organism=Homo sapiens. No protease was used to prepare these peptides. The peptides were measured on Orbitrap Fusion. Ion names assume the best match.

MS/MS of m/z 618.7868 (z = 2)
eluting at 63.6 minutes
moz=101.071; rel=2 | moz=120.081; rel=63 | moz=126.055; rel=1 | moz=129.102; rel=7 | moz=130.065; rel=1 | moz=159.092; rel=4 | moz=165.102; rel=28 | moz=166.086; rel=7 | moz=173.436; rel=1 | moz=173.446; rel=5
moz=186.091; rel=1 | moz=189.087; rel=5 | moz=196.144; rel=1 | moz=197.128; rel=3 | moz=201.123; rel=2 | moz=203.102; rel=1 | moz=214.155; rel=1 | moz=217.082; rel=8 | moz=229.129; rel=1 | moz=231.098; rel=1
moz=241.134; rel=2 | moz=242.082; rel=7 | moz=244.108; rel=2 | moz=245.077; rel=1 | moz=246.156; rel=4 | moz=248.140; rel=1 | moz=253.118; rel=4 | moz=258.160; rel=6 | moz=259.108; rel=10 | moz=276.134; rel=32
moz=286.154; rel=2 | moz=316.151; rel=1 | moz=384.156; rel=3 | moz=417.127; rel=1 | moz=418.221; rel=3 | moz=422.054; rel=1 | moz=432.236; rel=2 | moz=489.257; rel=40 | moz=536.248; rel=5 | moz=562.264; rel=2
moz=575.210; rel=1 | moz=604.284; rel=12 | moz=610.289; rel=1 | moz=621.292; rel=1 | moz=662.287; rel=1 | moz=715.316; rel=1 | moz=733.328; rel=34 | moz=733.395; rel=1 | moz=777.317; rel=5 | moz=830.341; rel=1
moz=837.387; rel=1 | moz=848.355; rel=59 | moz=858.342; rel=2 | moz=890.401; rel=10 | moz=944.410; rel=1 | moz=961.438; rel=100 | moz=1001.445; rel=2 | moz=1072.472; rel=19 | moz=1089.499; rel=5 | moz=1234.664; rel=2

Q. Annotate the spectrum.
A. 961.44 = y8; 120.08 = immonium F; 848.36 = y7; 489.26 = y4; 733.33 = y6; 276.13 = b2; 1072.47 = y9-NH3; 604.28 = y5; 259.11 = b2-NH3; 217.08 = internal DE-CO; 1089.50 = y9; 536.25 = y9-H2O^2+; 159.09 = immonium W; 246.16 = y2; 101.07 = immonium Q; 432.24 = y3; 244.11 = internal GW; 417.13 = internal DEDG; 245.08 = internal DE; 715.32 = y6-H2O; 944.41 = y8-NH3; 830.34 = y7-H2O; 229.13 = y2-NH3; 248.14 = a2

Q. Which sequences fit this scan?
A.
* FQIDEDGWRA, probability 0.99

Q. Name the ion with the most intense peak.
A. The peak at m/z 961.438 is y8: the last 8 residues (IDEDGWRA), charge 1+.

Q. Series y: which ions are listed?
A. y2, y3, y4, y5, y6, y7, y8 and y9.